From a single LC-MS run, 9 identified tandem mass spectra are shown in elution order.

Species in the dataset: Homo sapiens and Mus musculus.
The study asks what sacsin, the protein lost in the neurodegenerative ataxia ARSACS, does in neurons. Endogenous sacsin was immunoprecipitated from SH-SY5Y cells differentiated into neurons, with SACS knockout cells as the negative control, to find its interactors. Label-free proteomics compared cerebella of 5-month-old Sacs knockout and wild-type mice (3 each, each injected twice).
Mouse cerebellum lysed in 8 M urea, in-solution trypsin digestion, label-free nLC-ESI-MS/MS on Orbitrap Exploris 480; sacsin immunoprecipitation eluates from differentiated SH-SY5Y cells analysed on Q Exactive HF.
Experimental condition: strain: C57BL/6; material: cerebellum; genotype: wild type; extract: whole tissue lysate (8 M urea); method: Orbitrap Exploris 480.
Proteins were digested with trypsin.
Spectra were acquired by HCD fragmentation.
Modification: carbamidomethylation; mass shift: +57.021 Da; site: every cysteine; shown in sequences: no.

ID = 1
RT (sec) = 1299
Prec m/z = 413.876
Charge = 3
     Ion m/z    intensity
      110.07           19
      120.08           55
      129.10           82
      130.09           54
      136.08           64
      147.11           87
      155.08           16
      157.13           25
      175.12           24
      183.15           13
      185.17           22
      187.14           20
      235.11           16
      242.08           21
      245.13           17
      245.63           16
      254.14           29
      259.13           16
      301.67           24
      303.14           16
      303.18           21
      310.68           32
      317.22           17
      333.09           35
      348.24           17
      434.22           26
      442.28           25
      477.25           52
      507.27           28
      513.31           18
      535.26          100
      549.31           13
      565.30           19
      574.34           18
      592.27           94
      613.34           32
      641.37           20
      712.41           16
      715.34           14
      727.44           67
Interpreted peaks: y1-H2O = 129.10, y1-NH3 = 130.09, Imm-Y = 136.08, y1 = 147.11, b4-H2O++ = 259.13, b2-NH3 = 303.14, y3 = 317.22, internal-DCG = 333.09, b3 = 434.22, y4 = 477.25, a4 = 507.27, b4 = 535.26, y5 = 592.27
Candidate sequences:
1) YRNTLDCGLK (0.99)
Protein: Tricarboxylate transport protein, mitochondrial (Slc25a1, Q8JZU2)

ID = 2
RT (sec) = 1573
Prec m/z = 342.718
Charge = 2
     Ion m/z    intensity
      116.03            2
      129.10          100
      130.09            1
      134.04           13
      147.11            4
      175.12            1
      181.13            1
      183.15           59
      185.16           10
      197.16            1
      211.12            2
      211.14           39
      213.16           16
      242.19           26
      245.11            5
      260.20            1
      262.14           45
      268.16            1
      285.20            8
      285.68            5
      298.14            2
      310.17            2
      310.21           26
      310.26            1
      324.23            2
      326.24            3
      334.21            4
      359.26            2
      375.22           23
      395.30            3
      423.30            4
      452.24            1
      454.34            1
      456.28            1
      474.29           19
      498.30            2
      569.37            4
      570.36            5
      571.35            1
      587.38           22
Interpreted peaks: a2 = 183.15, b2 = 211.14, y2-H2O = 213.16, b3 = 310.21, parent-NH3++ = 334.21, y4 = 375.22, y5-H2O = 456.28, y5 = 474.29
Candidate sequences:
1) LPVGSLV (0.85)
Protein: Epiphycan (EPYC, Q99645)

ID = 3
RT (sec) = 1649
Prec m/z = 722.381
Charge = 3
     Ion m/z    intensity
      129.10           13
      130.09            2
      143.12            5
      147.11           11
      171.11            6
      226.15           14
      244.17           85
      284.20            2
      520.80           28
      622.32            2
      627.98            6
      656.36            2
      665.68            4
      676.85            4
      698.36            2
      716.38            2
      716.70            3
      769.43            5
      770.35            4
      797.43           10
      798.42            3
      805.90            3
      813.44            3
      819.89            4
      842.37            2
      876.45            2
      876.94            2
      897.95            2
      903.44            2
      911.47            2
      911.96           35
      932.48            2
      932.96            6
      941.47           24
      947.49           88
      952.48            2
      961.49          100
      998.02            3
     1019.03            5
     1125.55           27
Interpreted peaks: y1-H2O = 129.10, y1-NH3 = 130.09, a2 = 143.12, y1 = 147.11, b2 = 171.11, y2-H2O = 226.15, y2 = 244.17, b3 = 284.20, y11++ = 520.80, y18+++ = 627.98, y13++ = 656.36, y19+++ = 665.68, b12++ = 676.85, parent-NH3+++ = 716.70, y9 = 813.44, b18-NH3++ = 903.44, b18++ = 911.96, y18-H2O++ = 932.48, y18-NH3++ = 932.96, y18++ = 941.47, b19-H2O++ = 952.48, b19++ = 961.49, y19++ = 998.02, b10 = 1125.55
Candidate sequences:
1) GLLPSQEERDARPASSAGVPK (0.90)
Protein: Tetratricopeptide repeat protein 9A (Ttc9, Q3V038)

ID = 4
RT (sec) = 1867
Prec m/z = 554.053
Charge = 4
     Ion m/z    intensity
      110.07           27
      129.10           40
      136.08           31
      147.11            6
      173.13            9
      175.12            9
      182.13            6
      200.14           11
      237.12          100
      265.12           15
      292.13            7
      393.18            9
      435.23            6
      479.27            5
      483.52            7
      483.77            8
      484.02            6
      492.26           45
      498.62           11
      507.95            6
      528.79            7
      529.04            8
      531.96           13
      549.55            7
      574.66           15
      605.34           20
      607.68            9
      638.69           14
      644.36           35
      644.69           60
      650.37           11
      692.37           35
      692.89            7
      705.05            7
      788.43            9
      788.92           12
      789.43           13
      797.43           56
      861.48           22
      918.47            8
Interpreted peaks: Imm-H = 110.07, Imm-Y = 136.08, y1 = 175.12, a2 = 237.12, b2 = 265.12, internal-YQ = 292.13, b3 = 393.18, y3 = 435.23, b13+++ = 507.95, y18++++ = 528.79, y18++++ iso1 = 529.04, y14+++ = 531.96, parent-H2O++++ = 549.55, b15+++ = 574.66, y5 = 605.34, y16+++ = 607.68, y17+++ = 650.37, y6 = 692.37, b12++ = 692.89, y14-H2O++ = 788.43, y14-NH3++ = 788.92, y14-NH3++ iso1 = 789.43, y14++ = 797.43, b15++ = 861.48
Candidate sequences:
1) TYQVKPIRNLNGHSIGPYR (0.99)
Protein: Methionine aminopeptidase 2 (Metap2, O08663)

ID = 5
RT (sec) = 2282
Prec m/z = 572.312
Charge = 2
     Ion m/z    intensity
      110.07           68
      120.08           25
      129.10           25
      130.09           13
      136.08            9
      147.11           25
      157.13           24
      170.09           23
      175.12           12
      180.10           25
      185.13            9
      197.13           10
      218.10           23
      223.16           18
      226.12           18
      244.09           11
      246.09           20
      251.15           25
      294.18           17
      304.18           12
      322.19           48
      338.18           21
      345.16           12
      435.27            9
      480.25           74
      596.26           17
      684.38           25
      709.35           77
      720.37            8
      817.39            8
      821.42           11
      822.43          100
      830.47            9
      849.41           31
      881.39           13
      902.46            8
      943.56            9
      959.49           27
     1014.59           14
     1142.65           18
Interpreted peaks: Imm-H = 110.07, Imm-Y = 136.08, a2 = 157.13, y1 = 175.12, b2 = 185.13, internal-LH-CO = 223.16, internal-LH = 251.15, b3-H2O = 304.18, b3 = 322.19, y2 = 338.18, b4 = 435.27, y7++ = 480.25, y4 = 596.26, y5 = 709.35, y6 = 822.43, y7 = 959.49
Candidate sequences:
1) ALHLLEEYR (0.99)
Apparently also in the isolation window: NMVPQQALVIREGEK (3+, m/z 571.31): y1 = 147.11, b2 = 246.09, b3 = 345.16, y7 = 830.47, y8 = 943.56, y9 = 1014.59, y10 = 1142.65

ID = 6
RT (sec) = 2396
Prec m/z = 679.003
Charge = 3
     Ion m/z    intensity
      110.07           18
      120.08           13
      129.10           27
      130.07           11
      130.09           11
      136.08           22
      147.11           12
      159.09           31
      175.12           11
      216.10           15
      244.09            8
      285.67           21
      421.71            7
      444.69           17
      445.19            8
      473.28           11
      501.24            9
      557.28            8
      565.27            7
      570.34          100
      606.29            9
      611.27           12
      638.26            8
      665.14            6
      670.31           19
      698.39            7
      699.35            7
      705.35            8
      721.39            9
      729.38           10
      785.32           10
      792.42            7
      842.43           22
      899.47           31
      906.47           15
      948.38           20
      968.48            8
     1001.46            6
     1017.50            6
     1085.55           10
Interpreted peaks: Imm-H = 110.07, Imm-F = 120.08, y1-H2O = 129.10, y1-NH3 = 130.09, Imm-Y = 136.08, y1 = 147.11, b7++ = 444.69, b8++ = 501.24, b9++ = 565.27, b5 = 611.27, y6 = 721.39, y7 = 792.42, y8 = 906.47, b8 = 1001.46, y9-NH3 = 1017.50
Candidate sequences:
1) KCNAHYNLQNAFNLAEK (0.90)

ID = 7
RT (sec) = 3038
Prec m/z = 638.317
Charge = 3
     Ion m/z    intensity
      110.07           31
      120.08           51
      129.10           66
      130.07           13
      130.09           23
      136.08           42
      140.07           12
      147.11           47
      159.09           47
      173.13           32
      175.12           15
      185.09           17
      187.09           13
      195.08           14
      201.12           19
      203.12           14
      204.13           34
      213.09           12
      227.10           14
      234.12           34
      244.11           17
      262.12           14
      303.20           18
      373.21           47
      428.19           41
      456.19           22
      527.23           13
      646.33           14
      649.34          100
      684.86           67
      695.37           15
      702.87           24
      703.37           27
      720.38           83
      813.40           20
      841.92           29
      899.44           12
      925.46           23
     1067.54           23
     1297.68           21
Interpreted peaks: Imm-F = 120.08, y1-H2O = 129.10, y2-NH3++ = 130.07, y1-NH3 = 130.09, y1 = 147.11, Imm-W = 159.09, b2-H2O = 213.09, internal-PE = 227.10, internal-GW = 244.11, y3 = 373.21, b4-H2O = 456.19, b5-H2O = 527.23, y12++ = 649.34, y13++ = 684.86, y7 = 695.37, y14++ = 720.38, y16++ = 841.92, y12 = 1297.68
Candidate sequences:
1) ETGWAAPFMRAPPGAPEK (0.90)
Protein: Synaptophysin (Syp, Q62277)

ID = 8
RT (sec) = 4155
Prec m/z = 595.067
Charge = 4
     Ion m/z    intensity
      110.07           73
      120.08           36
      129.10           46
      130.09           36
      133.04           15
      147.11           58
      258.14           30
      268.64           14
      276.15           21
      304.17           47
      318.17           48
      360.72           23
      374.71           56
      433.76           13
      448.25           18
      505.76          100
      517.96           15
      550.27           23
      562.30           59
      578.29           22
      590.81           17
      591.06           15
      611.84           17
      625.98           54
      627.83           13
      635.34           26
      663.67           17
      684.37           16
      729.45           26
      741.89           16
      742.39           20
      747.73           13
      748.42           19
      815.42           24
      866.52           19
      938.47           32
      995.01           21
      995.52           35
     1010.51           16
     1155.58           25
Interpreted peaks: Imm-H = 110.07, Imm-F = 120.08, y1-H2O = 129.10, y1-NH3 = 130.09, Imm-C(cam) = 133.04, y1 = 147.11, y2-H2O = 258.14, b5++ = 268.64, y2 = 276.15, b6++ = 318.17, b7++ = 374.71, y7++ = 433.76, b8++ = 448.25, b9++ = 505.76, b14+++ = 550.27, b10++ = 562.30, y9++ = 578.29, parent-NH3++++ = 590.81, parent-NH3++++ iso1 = 591.06, b11++ = 611.84, b16+++ = 625.98, y10++ = 627.83, b6 = 635.34, b17+++ = 663.67, y11++ = 684.37, y6 = 729.45, y12++ = 741.89, y12++ iso1 = 742.39, b7 = 748.42, y13++ = 815.42, b16++ = 938.47, b17++ = 995.01, b9 = 1010.51, y9 = 1155.58
Candidate sequences:
1) HGRGQVLFDLVCEHLNLLEK (0.99)

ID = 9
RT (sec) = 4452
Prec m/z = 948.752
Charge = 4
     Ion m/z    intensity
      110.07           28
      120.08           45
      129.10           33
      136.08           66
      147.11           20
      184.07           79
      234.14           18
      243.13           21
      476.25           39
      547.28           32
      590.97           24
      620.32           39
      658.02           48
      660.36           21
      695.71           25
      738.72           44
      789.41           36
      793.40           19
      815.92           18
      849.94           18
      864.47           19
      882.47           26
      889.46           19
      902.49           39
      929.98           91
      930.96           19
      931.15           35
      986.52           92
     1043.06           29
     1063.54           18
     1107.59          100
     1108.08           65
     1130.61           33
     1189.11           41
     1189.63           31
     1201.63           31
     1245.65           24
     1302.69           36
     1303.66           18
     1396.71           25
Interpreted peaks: Imm-H = 110.07, y1-H2O = 129.10, Imm-Y = 136.08, y1 = 147.11, y2 = 234.14, internal-LE = 243.13, y5 = 476.25, b5 = 547.28, b19+++ = 620.32, b20+++ = 658.02, y7 = 660.36, b21+++ = 695.71, b22+++ = 738.72, y8 = 789.41, b17-H2O++ = 849.94, b25+++ = 864.47, y9 = 902.49, b19++ = 929.98, b27+++ = 931.15, b20++ = 986.52, b21++ = 1043.06, b22++ = 1107.59, y11 = 1130.61, b23++ = 1189.11, y12 = 1201.63, b24++ = 1245.65, y13 = 1302.69
Candidate sequences:
1) TRTTSHGRVGATAAVYSAAILEYLTAEVLELAGNASK (0.90)
Protein: Histone H2A.V (H2AZ2, Q71UI9)